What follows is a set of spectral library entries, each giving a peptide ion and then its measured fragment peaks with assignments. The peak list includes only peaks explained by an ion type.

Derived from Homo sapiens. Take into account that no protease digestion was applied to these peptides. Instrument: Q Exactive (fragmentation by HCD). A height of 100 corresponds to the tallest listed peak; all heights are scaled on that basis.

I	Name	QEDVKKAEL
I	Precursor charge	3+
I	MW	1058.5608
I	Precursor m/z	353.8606
MZ        height    label
84.045    23        imm(E-H2O)
84.081    20        imm(K-NH3)
86.097    100       imm(L/I)
102.055   9         imm(E)
132.102   27        y1+
173.092   6         internal AE-CO
201.087   5         internal AE
241.082   10        b2-NH3+
344.223   21        y6++
356.107   6         b3-NH3+
401.739   4         y7++
460.277   6         y4+
588.372   9         y5+
$$$$
Match confidence: confident, 99%

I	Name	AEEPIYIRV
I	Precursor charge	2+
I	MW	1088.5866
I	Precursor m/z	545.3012
MZ        height    label
84.045    5         imm(E-H2O)
86.097    38        imm(L/I)
102.055   15        imm(E)
136.076   6         imm(Y)
173.092   52        a2+
183.149   13        internal PI-CO
201.087   85        b2+
211.144   7         internal PI
241.082   3         internal EE-H2O
259.092   5         internal EE
274.187   16        y2+
330.129   10        b3+
380.739   40        y6++
387.272   14        y3+
550.335   43        y4+
643.390   3         internal PIYIR
663.419   15        y5+
760.471   100       y6+
871.505   6         y7-H2O+
889.514   26        y7+
$$$$
Match confidence: confident, 99%

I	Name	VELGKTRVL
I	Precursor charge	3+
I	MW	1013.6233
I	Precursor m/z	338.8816
MZ        height    label
72.081    36        imm(V)
74.061    4         imm(T)
84.081    17        imm(K-NH3)
86.097    100       imm(L/I)
102.055   6         imm(E)
132.102   29        y1+
186.124   4         internal GK
201.121   6         a2+
337.221   6         y6++
393.764   8         y7++
449.279   14        y8-H2O++
458.285   6         y8++
488.319   10        y4+
673.434   10        y6+
$$$$
Match confidence: confident, 99%

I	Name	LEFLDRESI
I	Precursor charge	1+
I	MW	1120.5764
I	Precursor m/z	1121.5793
MZ        height    label
86.097    9         imm(L/I)
120.081   15        imm(F)
243.135   8         b2+
390.202   10        b3+
504.278   100       y4+
757.384   7         b6-NH3+
774.416   19        b6+
875.458   7         a7+
879.456   66        y7+
886.430   10        b7-NH3+
903.451   19        b7+
990.491   11        b8+
1008.501  64        y8+
1103.572  18        parent-H2O+
1104.562  21        parent-NH3+
$$$$
Match confidence: confident, 99%